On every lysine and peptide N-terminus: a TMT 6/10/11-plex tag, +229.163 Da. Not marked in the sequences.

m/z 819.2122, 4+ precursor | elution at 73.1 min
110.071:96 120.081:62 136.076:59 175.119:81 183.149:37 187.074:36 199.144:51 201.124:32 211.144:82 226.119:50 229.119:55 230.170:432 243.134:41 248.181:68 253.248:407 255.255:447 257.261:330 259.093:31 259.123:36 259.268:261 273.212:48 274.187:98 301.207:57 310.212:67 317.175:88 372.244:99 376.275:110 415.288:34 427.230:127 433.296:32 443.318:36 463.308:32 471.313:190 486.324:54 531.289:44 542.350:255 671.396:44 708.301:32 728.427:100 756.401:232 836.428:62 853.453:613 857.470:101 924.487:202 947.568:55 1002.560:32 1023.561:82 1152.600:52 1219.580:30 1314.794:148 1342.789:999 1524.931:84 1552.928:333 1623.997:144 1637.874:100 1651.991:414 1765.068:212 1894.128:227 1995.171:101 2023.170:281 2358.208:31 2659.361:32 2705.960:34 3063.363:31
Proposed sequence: AAVAWEAGKPLVIEEVEVAPPQAGEVR
ID confidence: 99%
Formula: C143[13C]8H243N35[15N]2O43
Precursor error: +0.7 ppm
Matched intensity: 72%
Precursor neutral mass: 3272.820 Da
Annotation: 175.12 is y1, 183.15 is int. PL-CO, 201.12 is int. EV-CO, 211.14 is int. PL, 226.12 is int. PQ, 229.12 is int. EV, 230.17 is whole tag, 243.13 is int. IE, 259.09 is int. EE, 273.21 is a1, 274.19 is y2, 301.21 is b1, 310.21 is int. PLV, 372.24 is b2, 415.29 is int. GK, 427.23 is y8++, 443.32 is a3, 471.31 is b3, 486.32 is int. AGK, 531.29 is y5, 542.35 is b4, 728.43 is b5, 756.40 is y7, 836.43 is y8-NH3, 853.45 is y8, 857.47 is b6, 924.49 is y9, 947.57 is b14++, 1023.56 is y10, 1152.60 is y11, 1314.79 is a9, 1342.79 is b9, 1524.93 is a11, 1552.93 is b11, 1624.00 is a12, 1651.99 is b12, 1765.07 is b13, 1894.13 is b14, 1995.17 is a15, 2023.17 is b15

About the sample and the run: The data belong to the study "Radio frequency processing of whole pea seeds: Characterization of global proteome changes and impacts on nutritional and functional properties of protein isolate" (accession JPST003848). Sample: Lathyrus oleraceus subsp. oleraceus. Conditions of this sample: material: seed protein isolate. The digest was prepared with trypsin. Acquisition instrument: Q Exactive.